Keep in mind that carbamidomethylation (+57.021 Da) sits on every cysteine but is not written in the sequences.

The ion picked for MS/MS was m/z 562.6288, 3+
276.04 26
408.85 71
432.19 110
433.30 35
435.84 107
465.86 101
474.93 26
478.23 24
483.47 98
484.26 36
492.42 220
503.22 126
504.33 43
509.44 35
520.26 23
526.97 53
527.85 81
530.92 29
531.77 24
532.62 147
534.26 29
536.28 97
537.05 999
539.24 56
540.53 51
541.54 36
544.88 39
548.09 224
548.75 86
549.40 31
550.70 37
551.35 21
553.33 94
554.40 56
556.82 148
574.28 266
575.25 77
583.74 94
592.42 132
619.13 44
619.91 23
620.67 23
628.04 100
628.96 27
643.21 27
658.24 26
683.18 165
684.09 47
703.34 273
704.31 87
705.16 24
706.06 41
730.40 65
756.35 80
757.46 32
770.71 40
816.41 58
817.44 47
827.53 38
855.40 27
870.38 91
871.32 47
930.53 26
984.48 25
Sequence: KPNTDSLNLEAAGVEK [99%]
PTMs: none | Chemical formula: C71H120N20O27 | Error: +0.8 ppm | Bonds covered: 8 of 15 | Neutral mass: 1684.865 Da | Order not fixed by the main ion series: K1-S6, G13-V14, E15-K16
Peaks accounted for: 276.04 is y(2), 408.85 is y(8)(2+), 432.19 is y(4), 433.30 is y(4) isotope, 435.84 is b(8)(2+), 465.86 is y(9)(2+), 483.47 is b(9)-18(2+), 492.42 is b(9)(2+), 503.22 is y(5), 504.33 is y(5) isotope, 539.24 is b(5)-17, 574.28 is y(6), 575.25 is y(6) isotope, 583.74 is b(11)-17(2+) or b(11)-18(2+), 592.42 is b(11)(2+), 628.04 is b(12)(2+), 643.21 is b(6), 703.34 is y(7), 704.31 is y(7) isotope, 756.35 is b(7), 757.46 is b(7) isotope, 816.41 is y(8), 870.38 is b(8), 871.32 is b(8) isotope, 930.53 is y(9)

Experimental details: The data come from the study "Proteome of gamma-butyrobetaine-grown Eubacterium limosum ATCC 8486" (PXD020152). Sample organism: Eubacterium limosum. Conditions of this sample: strain: ATCC 8486; genome: CP019962.1; material: cells; treatment: gamma-butyrobetaine as growth substrate; dose: 50 mM; medium: defined anaerobic low salt medium. Proteins were proteolysed with trypsin. Note that the instrument was Orbitrap Fusion. Fragment m/z values are accurate only to about 0.5.